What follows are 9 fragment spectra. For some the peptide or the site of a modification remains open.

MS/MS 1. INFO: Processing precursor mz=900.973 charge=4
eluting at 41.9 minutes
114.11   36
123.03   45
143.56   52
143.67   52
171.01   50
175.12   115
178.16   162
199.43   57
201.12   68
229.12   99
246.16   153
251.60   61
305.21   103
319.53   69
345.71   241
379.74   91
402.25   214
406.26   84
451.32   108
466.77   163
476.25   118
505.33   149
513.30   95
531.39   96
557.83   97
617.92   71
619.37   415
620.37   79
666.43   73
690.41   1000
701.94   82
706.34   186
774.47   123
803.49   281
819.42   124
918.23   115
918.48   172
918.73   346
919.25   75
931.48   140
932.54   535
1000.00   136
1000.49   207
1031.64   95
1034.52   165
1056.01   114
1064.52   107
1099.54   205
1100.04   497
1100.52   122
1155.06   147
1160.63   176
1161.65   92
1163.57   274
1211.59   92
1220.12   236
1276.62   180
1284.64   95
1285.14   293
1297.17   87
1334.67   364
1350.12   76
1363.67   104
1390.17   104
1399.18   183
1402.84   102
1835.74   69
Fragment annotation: 175.12 (y1 +R) | 246.16 (y2 +A) | 476.25 (y4 +TE) | 706.34 (y6 +TE) | 819.42 (y7 +L) | 1034.52 (y9 +NT) | 1163.57 (y10 +E) | 1363.67 (y12 +SL) | 1000.00 (y17++) | 1099.54 (y19++ +AQ) | 1220.12 (y21++ +LQ) | 1284.64 (y22++ +E) | 406.26 (b1 +(+304.21)-T) | 505.33 (b2 +V) | 619.37 (b3 +N) | 690.41 (b4 +A) | 803.49 (b5 +L) | 932.54 (b6 +E) | 1155.06 (y20-NH3++) | 1211.59 (y21-NH3++) | 1390.17 (y24-NH3++) | 229.12 (int. EV) | 305.21 (intact tag) | 1100.04 (y19++ M+1) | 1285.14 (y22++ M+1)
Assignment: (+304.21)-TVNALEVELQAQHNLRDSLENTLTETEAR at M+2 (0.99)

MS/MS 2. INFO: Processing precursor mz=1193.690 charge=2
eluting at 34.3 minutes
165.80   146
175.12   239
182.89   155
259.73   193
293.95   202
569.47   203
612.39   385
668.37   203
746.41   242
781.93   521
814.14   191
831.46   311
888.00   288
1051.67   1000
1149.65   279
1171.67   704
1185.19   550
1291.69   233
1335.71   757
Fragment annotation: 175.12 (y1 +R) | 612.39 (y5) | 1051.67 (y10) | 1149.65 (b7) | 1335.71 (b9 +AD) | 668.37 (b9++) | 746.41 (b11++ +GV) | 781.93 (b12++ +A) | 831.46 (b13++ +V) | 888.00 (b14++ +I) | 1185.19 (precursor-NH3++)
Assignment: TTRK(+304.21)EQTADGVAVIPVLQR (0.90)

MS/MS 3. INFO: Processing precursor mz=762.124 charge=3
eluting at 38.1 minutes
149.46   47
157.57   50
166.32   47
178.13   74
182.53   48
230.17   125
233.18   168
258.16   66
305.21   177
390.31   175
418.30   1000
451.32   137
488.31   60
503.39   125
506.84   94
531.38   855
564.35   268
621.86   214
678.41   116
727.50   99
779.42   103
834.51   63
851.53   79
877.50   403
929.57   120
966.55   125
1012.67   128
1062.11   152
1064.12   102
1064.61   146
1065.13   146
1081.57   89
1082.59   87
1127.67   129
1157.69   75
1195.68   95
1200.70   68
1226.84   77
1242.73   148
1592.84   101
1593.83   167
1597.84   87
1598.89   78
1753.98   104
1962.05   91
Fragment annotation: 451.32 (y1 +K(+304.21)) | 1012.67 (y3 +K(+304.21)E) | 506.84 (y3++) | 564.35 (y4++ +D) | 1242.73 (y5 +N(+0.98)) | 621.86 (y5++) | 678.41 (y6++ +I) | 779.42 (y8++ +SD) | 1753.98 (y10 +PV) | 877.50 (y10++) | 418.30 (b1 +(+304.21)-L) | 531.38 (b2 +I) | 727.50 (b4 +PV) | 929.57 (b6 +SD) | 1157.69 (b8 +IN(+0.98)) | 390.31 (a1) | 503.39 (a2) | 305.21 (intact tag)
Assignment: (+304.21)-LIPVSDIN(+0.98)DK(+304.21)EK(+304.21) (0.99)

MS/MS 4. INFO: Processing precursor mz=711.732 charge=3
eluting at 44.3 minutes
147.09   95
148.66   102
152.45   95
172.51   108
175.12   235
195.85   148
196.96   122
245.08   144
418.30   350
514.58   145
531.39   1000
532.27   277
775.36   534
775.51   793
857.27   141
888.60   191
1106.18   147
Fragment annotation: 175.12 (y1 +R) | 532.27 (y4 +IED) | 775.36 (y7 +GAD) | 418.30 (b1 +(+304.21)-I) | 531.39 (b2 +I) | 775.51 (b4 +PF) | 888.60 (b5 +I) | 245.08 (int. DE)
Assignment: (+304.21)-IIPFILDEIGADIEDR (0.90)

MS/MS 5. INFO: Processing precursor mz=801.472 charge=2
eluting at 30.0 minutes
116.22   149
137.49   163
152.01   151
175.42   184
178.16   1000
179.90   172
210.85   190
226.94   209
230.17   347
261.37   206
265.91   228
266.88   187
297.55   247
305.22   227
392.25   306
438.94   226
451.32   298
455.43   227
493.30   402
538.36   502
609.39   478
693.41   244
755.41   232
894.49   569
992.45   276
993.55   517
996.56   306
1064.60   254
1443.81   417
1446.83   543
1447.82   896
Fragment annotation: 451.32 (y1 +K(+304.21)) | 538.36 (y2 +S) | 609.39 (y3 +A) | 996.56 (y7) | 392.25 (b1 +(+304.21)-S) | 493.30 (b2 +T) | 693.41 (b4 +IS) | 894.49 (b6 +SN) | 993.55 (b7 +V) | 1064.60 (b8 +A) | 305.22 (intact tag)
Assignment: (+304.21)-STISSNVASK(+304.21) (0.99)

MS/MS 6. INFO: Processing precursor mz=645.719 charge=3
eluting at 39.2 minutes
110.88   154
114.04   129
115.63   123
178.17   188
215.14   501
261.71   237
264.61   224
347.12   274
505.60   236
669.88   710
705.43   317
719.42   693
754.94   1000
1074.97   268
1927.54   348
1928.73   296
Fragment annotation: 215.14 (y2 +PV) | 669.88 (b7++) | 719.42 (b8++ +V) | 754.94 (b9++ +A)
Assignment: (+304.21)-K(+304.21)EQTADGVAVIPV (0.90)

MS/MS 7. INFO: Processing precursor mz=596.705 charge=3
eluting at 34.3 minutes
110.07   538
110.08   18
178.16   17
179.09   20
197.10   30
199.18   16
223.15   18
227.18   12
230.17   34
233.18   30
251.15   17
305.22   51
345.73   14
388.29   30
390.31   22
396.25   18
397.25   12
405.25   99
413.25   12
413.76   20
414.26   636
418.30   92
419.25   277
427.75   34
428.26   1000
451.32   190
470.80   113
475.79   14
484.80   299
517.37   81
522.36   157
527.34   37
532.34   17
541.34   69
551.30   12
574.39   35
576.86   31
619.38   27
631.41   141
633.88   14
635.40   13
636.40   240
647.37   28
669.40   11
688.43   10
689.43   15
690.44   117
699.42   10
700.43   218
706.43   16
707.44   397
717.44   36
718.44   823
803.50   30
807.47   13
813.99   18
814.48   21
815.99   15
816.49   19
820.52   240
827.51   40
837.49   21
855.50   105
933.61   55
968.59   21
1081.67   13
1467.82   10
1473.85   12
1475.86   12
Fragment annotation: no assignments
Assignment: not identified

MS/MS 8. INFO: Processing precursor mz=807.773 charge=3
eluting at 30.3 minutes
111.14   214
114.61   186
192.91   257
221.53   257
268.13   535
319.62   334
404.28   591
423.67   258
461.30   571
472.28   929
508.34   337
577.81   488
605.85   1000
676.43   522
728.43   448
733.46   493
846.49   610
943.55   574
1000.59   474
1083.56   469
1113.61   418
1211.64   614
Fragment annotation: 508.34 (y2 +GK(+304.21)) | 676.43 (y4 +PA) | 733.46 (y5 +G) | 846.49 (y6 +P(+15.99)) | 943.55 (y7 +P) | 472.28 (y7++) | 1000.59 (y8 +G) | 1113.61 (y9 +P(+15.99)) | 605.85 (y10++ +P) | 404.28 (b1 +(+304.21)-V) | 461.30 (b2 +G) | 728.43 (b5 +PP(+15.99)G) | 1083.56 (b9) | 1211.64 (b11 +AG) | 268.13 (int. GPP(+15.99))
Assignment: (+304.21)-VGPP(+15.99)GPSGNAGPP(+15.99)GPP(+15.99)GPAGK(+304.21) (0.70)

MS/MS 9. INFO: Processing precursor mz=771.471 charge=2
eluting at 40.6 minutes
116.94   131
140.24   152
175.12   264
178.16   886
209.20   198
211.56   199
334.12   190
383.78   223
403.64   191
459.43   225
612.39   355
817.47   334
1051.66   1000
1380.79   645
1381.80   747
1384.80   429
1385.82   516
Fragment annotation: 175.12 (y1 +R) | 612.39 (y5) | 1051.66 (y10) | 817.47 (b6)
Assignment: (+304.21)-ADGVAVIPVLQR (0.85)

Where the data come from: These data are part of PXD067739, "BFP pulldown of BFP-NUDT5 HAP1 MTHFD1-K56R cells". Sampled organism(s): Homo sapiens. Recorded for this sample: strain: HAP1; material: cells; genotype: MTHFD1 K56R; extract: BFP pulldown. Proteins were subjected to digestion with trypsin. The spectra come from Orbitrap Fusion Lumos, and fragmentation was by HCD.